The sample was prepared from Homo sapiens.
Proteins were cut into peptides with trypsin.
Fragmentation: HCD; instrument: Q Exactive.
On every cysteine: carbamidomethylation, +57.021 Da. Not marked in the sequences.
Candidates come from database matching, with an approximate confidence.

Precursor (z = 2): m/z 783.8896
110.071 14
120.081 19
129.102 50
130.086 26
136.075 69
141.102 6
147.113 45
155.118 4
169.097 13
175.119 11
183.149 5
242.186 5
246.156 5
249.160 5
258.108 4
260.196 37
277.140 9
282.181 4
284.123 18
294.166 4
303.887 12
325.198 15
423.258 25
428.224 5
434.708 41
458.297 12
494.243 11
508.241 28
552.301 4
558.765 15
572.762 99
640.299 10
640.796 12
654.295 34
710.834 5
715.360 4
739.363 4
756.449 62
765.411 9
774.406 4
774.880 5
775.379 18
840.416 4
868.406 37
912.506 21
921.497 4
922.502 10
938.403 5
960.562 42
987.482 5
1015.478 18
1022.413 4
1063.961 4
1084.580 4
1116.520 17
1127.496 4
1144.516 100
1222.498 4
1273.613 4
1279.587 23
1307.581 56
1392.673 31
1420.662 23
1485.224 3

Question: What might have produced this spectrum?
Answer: HRVTMNEFEYLK
Conf.: almost certain, 99%
Alternatives: none

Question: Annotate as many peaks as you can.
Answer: 1144.516 [b9], 572.762 [b9^2], 136.075 [Y immonium], 1307.581 [b10], 129.102 [y1-H2O], 147.113 [y1], 434.708 [b7^2], 260.196 [y2], 868.406 [b7], 654.295 [b10^2], 1392.673 [a11], 508.241 [b8^2], 130.086 [y1-NH3], 423.258 [y3], 1279.587 [a10], 1420.662 [b11], 120.081 [F immonium], 1015.478 [b8], 775.379 [precursor-NH3^2], 1116.520 [a9], 110.071 [H immonium], 277.140 [b2-NH3], 987.482 [a8], 710.834 [b11^2], 774.880 [precursor-H2O^2], 242.186 [y2-H2O], 715.360 [y11^2], 739.363 [b6], 1273.613 [y10], 840.416 [a7], 294.166 [b2], 552.301 [y4], 1127.496 [b9-NH3]